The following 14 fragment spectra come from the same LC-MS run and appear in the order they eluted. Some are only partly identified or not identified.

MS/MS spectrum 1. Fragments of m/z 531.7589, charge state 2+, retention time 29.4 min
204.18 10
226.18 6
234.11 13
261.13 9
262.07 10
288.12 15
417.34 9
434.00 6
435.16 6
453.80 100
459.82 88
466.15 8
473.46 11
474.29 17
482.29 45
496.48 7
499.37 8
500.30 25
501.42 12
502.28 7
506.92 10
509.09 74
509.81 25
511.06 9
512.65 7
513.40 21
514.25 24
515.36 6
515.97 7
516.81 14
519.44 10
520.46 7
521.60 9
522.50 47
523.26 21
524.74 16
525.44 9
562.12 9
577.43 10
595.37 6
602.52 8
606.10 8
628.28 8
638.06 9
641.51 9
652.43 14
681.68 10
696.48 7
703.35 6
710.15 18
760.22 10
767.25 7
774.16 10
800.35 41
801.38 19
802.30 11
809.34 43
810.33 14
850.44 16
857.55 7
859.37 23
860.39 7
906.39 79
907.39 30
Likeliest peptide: (cam)-VPVDEFDGK, 0.65
Assignments:
mz,ion
204.18,y2
226.18,a2
453.80,y8(2+)
466.15,y4
522.50,p-18(2+)
595.37,y5
710.15,y6
809.34,y7
810.33,y7 M+1
859.37,b7
860.39,b7 M+1
906.39,y8
907.39,y8 M+1

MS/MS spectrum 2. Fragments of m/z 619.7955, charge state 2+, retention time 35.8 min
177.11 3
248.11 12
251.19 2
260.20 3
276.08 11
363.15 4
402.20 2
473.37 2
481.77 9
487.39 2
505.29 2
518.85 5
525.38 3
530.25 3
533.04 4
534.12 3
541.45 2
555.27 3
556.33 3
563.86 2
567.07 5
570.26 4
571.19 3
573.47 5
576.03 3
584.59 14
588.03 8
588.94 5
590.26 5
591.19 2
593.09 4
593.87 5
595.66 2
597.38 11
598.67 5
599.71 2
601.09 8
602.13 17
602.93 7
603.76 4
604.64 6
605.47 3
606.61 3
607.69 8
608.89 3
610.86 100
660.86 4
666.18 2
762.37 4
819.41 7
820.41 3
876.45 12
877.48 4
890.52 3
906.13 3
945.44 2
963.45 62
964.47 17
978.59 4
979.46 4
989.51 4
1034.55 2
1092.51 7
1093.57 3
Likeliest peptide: (cam)-FASGGC(cam)DNLIK, 0.85
Error: +0.3 ppm
Residues the ladder does not order: C6-D7, N8-L9
Assignments:
mz,ion
177.11,a1
248.11,a2
260.20,y2
276.08,b2
363.15,b3
402.20,b4-18
487.39,y4
610.86,p-18(2+)
762.37,y6
819.41,y7
820.41,y7 M+1
876.45,y8
877.48,y8 M+1
945.44,y9-18
963.45,y9
964.47,y9 M+1
1034.55,y10
1092.51,b10
1093.57,b10 M+1

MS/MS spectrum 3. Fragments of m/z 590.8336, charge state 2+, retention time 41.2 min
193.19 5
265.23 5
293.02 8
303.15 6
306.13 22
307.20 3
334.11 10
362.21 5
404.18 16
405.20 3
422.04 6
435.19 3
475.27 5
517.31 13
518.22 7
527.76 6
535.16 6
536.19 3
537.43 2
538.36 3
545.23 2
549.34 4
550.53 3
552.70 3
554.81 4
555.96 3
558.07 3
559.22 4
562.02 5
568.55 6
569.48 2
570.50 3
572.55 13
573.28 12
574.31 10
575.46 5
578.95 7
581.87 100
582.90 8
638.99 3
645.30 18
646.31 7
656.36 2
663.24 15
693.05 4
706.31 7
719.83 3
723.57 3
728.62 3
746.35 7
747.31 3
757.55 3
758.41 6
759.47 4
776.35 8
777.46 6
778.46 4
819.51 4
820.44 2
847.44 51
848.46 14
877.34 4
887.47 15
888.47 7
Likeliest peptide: (cam)-YLTTAVITNK, 0.70
Assignments:
mz,ion
306.13,a2
334.11,b2
362.21,y3
435.19,b3
475.27,y4
574.31,y5
575.46,y5 M+1
581.87,p-18(2+)
645.30,y6
646.31,y6 M+1
706.31,b6
746.35,y7
747.31,y7 M+1
819.51,b7
820.44,b7 M+1
847.44,y8
848.46,y8 M+1

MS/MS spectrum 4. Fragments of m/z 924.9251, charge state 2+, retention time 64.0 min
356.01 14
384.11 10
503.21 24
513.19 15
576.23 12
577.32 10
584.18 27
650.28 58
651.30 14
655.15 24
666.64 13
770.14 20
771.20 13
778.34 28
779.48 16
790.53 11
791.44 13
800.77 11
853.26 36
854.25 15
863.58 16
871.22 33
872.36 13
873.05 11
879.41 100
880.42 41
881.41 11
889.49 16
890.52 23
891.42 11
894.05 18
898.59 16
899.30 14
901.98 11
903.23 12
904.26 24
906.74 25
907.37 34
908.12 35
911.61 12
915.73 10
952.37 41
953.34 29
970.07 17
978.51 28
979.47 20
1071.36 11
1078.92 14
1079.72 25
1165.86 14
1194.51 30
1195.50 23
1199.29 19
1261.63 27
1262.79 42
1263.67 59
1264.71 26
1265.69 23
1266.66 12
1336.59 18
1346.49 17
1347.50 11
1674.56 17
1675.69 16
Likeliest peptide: (cam)-YYEAADTVTQFDNVR, 0.75
Assignments:
mz,ion
384.11,b2
503.21,y4
513.19,b3
584.18,b4
650.28,y5
651.30,y5 M+1
655.15,b5
770.14,b6
771.20,b6 M+1
778.34,y6
779.48,y6 M+1
853.26,b7-18
854.25,b7-18 M+1
871.22,b7
872.36,b7 M+1
879.41,y7
880.42,y7 M+1
915.73,p-18(2+)
952.37,b8-18
953.34,b8-18 M+1
978.51,y8
979.47,y8 M+1
1071.36,b9
1194.51,y10
1195.50,y10 M+1
1336.59,y12
1346.49,b11
1347.50,b11 M+1
1674.56,b14
1675.69,b14 M+1

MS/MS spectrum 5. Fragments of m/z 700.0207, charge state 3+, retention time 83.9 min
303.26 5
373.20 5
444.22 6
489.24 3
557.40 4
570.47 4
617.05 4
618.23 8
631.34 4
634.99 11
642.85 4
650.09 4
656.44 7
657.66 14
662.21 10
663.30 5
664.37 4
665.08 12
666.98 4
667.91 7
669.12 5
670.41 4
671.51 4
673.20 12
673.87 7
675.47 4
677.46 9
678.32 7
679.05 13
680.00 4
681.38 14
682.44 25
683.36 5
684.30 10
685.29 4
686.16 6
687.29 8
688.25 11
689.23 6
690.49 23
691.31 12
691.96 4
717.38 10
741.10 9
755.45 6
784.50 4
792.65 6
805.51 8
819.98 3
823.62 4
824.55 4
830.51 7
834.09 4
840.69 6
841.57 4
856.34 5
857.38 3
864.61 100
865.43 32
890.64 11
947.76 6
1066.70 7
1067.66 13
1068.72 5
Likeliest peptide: (cam)-ALHEQEIDFQLVEAVDGK, 0.35; alternatively ALH(cam)EQEIDFQLVEAVDGK, 0.15; alternatively ALHEQE(cam)IDFQLVEAVDGK, 0.10; alternatively ALHEQEID(cam)FQLVEAVDGK, 0.10
Localization is not certain.
Assignments for the leading candidate:
mz,ion
489.24,y5
618.23,y6
634.99,b10(2+)
657.66,y17(3+)
682.44,b11-18(2+)
717.38,y7
741.10,b12(2+)
805.51,b13(2+)
830.51,y8
890.64,b15(2+)

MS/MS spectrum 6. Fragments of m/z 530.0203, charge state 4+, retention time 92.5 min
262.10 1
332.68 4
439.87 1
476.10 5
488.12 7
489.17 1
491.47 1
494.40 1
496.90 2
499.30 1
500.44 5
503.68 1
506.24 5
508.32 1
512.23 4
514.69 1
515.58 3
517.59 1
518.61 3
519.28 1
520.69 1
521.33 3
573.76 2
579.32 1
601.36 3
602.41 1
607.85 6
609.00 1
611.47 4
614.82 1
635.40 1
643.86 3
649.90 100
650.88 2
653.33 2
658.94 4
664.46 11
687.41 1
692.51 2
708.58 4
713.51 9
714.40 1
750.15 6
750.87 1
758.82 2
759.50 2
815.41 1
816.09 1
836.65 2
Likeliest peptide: none found

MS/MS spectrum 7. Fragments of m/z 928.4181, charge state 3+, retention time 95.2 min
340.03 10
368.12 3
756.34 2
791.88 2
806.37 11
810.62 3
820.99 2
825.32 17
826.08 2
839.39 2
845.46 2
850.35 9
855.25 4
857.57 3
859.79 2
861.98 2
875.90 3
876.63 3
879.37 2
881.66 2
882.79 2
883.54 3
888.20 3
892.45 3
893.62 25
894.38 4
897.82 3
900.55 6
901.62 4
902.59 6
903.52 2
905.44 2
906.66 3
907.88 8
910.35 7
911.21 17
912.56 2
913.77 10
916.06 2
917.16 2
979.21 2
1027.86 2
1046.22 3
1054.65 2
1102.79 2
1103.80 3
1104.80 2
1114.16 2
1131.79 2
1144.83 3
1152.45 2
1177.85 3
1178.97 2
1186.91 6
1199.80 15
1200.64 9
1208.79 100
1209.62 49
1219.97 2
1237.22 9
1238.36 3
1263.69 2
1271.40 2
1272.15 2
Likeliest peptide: not identified

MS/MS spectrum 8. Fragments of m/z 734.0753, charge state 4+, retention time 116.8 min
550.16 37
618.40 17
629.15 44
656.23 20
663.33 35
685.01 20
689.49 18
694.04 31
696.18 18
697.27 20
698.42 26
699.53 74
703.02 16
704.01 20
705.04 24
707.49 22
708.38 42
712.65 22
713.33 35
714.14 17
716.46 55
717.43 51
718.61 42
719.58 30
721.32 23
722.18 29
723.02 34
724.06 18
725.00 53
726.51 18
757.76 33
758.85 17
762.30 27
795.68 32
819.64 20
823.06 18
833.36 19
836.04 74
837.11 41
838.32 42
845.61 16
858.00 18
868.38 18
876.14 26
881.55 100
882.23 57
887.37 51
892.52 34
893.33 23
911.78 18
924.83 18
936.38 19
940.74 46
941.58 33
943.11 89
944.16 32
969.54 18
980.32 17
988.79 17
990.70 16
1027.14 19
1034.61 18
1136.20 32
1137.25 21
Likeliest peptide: YKDEDGDLITIFDSSDLSFAIQC(cam)SR, carrying a calcium ion in place of two protons (+37.947 Da) at an undetermined site, 0.40
Assignments:
mz,ion
550.16,y4
663.33,y5
708.38,b6
762.30,y13(2+)
836.04,y14(2+)
881.55,y7
892.52,y15(2+)
936.38,b8
943.11,y16(2+)
1027.14,b18(2+)
1136.20,b20(2+)

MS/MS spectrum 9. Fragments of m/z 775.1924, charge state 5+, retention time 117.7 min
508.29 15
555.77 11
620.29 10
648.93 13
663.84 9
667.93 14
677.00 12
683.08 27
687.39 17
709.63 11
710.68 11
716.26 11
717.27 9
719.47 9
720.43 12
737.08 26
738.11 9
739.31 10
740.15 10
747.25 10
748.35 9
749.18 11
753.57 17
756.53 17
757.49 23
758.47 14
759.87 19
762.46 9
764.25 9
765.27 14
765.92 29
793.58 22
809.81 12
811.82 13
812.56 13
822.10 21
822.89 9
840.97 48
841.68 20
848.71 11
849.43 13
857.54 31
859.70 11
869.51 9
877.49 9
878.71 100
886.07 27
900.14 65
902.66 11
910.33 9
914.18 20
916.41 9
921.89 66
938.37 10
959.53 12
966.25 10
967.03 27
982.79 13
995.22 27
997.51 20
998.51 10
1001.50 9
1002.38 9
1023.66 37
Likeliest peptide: DYIHINIGALELSANH(cam)NILQIVDVC(cam)HDVEKDEK, 0.45; alternatively DYIHINIGALE(cam)LSANHNILQIVDVC(cam)HDVEKDEK, 0.05; alternatively DYIHINIGALELSANHNILQIVDVC(cam)H(cam)DVEKDEK, 0.05
Localization is not certain.
Assignments for the leading candidate:
mz,ion
747.25,y6
840.97,y21(3+)
857.54,y14(2+)
869.51,b7
878.71,y22(3+)
921.89,y23(3+)
967.03,b17(2+)
997.51,b9
998.51,b9 M+1
1023.66,b18(2+)

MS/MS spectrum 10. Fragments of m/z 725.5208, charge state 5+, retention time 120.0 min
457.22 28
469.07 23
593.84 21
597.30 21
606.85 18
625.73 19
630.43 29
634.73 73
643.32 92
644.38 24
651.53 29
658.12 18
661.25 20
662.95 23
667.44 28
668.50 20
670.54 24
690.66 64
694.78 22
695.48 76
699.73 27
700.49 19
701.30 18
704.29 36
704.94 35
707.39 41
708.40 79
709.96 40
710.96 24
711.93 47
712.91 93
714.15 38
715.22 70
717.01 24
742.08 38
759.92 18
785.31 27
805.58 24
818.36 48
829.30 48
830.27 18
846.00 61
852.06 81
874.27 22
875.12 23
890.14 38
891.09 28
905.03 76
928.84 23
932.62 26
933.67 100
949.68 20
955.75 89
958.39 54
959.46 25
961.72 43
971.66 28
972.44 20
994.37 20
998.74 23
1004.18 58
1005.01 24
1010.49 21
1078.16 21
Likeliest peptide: HDSEQDNSDNNTIFVQGLGENVTIESVADYFK and a calcium ion in place of two protons (+37.947 Da), position not fixed by the fragments, 0.40
Assignments:
mz,ion
457.22,y3
469.07,b4
597.30,b5
643.32,y5
644.38,y5 M+1
742.08,y6
829.30,y7
830.27,y7 M+1
890.14,y16(2+)
958.39,y8
959.46,y8 M+1
1004.18,y18(2+)

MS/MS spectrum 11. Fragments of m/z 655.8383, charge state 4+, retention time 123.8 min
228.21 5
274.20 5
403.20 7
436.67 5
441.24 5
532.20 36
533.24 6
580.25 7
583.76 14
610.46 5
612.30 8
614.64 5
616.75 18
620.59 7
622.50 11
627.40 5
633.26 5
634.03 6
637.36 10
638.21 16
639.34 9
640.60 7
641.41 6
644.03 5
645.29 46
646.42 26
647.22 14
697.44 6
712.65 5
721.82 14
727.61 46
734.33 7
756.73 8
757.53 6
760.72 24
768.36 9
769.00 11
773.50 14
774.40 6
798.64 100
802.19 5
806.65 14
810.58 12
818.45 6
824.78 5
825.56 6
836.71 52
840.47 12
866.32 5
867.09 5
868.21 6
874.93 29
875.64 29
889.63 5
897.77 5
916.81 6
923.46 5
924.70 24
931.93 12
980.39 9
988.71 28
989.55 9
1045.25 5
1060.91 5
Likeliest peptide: INNVIDNLIVAPGTFEVQIEEVR, carrying a calcium ion in place of two protons (+37.947 Da) at an undetermined site, 0.90
Assignments:
mz,ion
228.21,b2
274.20,y2
403.20,y3
441.24,b4
532.20,y4
533.24,y4 M+1
645.29,y5
721.82,y12(2+)
756.73,y13(2+)
773.50,y6
774.40,y6 M+1
806.65,y14(2+)
874.93,b16(2+)
924.70,b17(2+)
988.71,b18(2+)

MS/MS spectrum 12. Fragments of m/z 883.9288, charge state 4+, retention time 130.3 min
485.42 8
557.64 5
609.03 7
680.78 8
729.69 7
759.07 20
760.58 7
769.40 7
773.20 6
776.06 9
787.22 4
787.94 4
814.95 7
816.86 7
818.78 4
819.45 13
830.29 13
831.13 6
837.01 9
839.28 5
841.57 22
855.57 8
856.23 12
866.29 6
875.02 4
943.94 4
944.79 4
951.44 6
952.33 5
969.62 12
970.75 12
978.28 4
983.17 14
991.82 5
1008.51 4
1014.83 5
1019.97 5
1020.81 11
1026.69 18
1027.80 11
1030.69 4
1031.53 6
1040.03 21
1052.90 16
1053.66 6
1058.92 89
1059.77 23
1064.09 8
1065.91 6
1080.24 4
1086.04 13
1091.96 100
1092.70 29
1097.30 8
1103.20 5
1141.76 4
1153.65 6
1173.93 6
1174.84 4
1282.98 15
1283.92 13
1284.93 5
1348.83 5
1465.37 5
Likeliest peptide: LFVGGLNFNTDEQALEDHFSSFGPISEVVVVK plus a calcium ion in place of two protons (+37.947 Da), site not determined, 0.40
Assignments:
mz,ion
485.42,y9(2+)
855.57,y8-17
969.62,y9
983.17,y26(3+)
1019.97,b18(2+)
1020.81,y27(3+)
1026.69,y10
1027.80,y10 M+1
1030.69,y19(2+)
1058.92,y29(3+)
1091.96,y30(3+)
1282.98,b23(2+)

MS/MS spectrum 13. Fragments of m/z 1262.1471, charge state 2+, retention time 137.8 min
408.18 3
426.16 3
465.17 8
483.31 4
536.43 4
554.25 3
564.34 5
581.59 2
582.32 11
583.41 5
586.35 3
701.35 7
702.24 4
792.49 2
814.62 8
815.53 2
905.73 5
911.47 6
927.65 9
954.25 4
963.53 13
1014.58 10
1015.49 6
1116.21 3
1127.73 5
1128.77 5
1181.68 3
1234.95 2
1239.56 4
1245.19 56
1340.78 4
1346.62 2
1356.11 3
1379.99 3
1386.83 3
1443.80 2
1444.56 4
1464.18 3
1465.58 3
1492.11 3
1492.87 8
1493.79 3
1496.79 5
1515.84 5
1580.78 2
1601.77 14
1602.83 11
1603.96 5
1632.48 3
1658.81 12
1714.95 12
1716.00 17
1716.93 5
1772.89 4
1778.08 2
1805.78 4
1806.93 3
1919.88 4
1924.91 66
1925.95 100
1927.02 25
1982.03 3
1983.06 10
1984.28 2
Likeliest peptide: (cam)-QGLSGVPILSEEELSLLDEFYK, 0.35
Assignments:
mz,ion
426.16,b4-17
483.31,b5-17
582.32,b6-17
583.41,b6-17 M+1
586.35,y4
701.35,y5
792.49,b8-17
814.62,y6
815.53,y6 M+1
927.65,y7
1014.58,y8
1015.49,y8 M+1
1127.73,y9
1128.77,y9 M+1
1492.87,b14-17
1493.79,b14-17 M+1
1496.79,y12-18
1601.77,y13
1602.83,y13 M+1
1714.95,y14
1924.91,y16

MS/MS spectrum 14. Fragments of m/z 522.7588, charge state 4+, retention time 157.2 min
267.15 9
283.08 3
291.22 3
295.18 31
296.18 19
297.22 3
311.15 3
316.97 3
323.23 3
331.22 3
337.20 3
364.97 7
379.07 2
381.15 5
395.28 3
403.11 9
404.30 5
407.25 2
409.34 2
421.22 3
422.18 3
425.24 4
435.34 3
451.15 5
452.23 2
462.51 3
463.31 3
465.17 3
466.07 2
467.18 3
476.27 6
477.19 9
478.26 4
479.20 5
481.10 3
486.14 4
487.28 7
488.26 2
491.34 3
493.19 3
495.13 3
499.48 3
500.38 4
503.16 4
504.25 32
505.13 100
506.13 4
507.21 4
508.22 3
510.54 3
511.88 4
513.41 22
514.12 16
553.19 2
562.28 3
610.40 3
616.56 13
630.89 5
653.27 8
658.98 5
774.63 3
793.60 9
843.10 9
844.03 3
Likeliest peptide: IQDALSTVLQYAEDVLSGK with a calcium ion in place of two protons (+37.947 Da) (unlocalised), 0.35
Assignments:
mz,ion
291.22,y3
513.41,a5
793.60,b14(2+)
843.10,b15(2+)

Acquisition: The sample under study is from Rattus norvegicus. Recorded for this sample: strain: A10 (ATCC CRL-1476); material: aortic vascular smooth muscle cells; medium: high glucose DMEM with 10% fetal bovine serum; treatment: rabbit serum control pull-down; extract: immunoprecipitate eluate. Proteolysis: trypsin. Peptides were fragmented with CID and the spectra were recorded on LTQ Orbitrap Elite. Expect fragment mass errors of up to 0.5 m/z.